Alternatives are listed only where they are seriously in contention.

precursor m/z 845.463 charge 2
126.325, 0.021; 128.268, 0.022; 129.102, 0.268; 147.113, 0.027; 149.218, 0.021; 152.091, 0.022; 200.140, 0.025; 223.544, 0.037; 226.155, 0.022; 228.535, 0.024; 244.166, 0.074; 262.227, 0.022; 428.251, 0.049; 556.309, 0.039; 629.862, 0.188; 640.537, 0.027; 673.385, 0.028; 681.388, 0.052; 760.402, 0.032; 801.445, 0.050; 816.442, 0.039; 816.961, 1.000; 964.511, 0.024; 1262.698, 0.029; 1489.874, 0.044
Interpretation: VAKEQGLYGAGQDLLK, 0.90
Elemental formula: C75H124N20O24 | Matched intensity: 25% | Bonds covered: 7 of 15 | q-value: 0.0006 | Source protein: Fructose-1,6-bisphosphate aldolase/phosphatase (fbp, A0A060HR72) | Protein's organism: Nitrososphaera viennensis | Measured neutral mass: 1688.911 Da | Residues whose order the peaks leave open: V1-A2, K3-E4, G6-L7, G9-A10, G11-L15
Ion assignments: 129.102: y1-H2O, 801.445: y8, 428.251: b4, 556.309: b5, 760.402: y14^2, 1262.698: y12, 673.385: y6, 147.113: y1, 964.511: y9

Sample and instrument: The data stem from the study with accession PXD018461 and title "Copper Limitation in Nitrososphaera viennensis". Source organism: Nitrososphaera viennensis EN76. The sample: strain: EN76; material: cells; treatment: copper limitation (TETA chelator); time: 13 days; extract: TRIzol protein extract. Proteins were digested with trypsin. Which instrument? Q Exactive Plus. Peaks come from MaxQuant's processed lists, in which most multiply charged fragments are given as 1+.